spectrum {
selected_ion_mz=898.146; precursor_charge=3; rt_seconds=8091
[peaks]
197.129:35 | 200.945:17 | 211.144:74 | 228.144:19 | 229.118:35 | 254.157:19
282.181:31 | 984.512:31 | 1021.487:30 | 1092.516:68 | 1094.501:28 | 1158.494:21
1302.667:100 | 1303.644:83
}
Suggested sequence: VEVGMVGVNVPIPVPIAYYTFGGWK [uncertain]
Neutral mass: 2691.416 Da
Peak assignments: 1302.67 is y11+, 211.14 is internal PI, 1092.52 is y9+, 229.12 is b2+, 197.13 is internal VP, 984.51 is b10+, 282.18 is internal PIA, 1021.49 is y8+

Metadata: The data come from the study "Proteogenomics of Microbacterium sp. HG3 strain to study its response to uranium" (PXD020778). The sample material stems from Microbacterium sp. Sample conditions: strain: HG3. Protease: trypsin. MS used: Q Exactive HF.